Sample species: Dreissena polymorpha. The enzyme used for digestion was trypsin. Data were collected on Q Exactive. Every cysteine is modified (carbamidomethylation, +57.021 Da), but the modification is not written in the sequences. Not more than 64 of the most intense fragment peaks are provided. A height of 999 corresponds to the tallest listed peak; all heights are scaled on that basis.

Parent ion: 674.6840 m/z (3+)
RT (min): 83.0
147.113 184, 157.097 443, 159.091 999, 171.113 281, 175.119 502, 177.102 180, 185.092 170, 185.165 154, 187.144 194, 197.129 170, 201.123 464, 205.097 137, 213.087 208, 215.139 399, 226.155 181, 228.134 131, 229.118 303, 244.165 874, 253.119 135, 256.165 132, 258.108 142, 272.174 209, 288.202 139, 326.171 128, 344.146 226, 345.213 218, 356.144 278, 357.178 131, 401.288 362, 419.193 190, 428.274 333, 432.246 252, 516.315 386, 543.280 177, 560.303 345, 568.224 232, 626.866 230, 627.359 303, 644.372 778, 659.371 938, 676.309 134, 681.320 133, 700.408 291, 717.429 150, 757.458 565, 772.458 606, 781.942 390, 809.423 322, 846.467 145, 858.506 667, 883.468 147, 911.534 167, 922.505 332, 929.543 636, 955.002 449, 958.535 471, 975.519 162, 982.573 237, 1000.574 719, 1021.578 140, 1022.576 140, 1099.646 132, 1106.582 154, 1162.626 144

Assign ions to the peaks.
159.091 imm. W | 659.371 y6 | 244.165 y2 | 772.458 y7 | 958.535 y8 | 157.097 b2 | 560.303 y5 | 432.246 y4 | 345.213 y3 | 419.193 int(VGFD) | 147.113 y1 | 226.155 y2-H2O | 543.280 y5-NH3 | 1162.626 y10 | 676.309 int(PSTGFW) | 256.165 b3

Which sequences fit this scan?
GVVGFDPSTGFWLVQSTPK
How sure: confident, 99%
Probable second peptide in the scan: LKQEYFLVAATLQDIIR, 3+, precursor 674.39. Ions: 175.119 y1 | 288.202 y2 | 401.288 y3 | 516.315 y4 | 644.372 y5 | 757.458 y6 | 809.423 b6 | 858.506 y7 | 922.505 b7 | 929.543 y8 | 1000.574 y9 | 1099.646 y10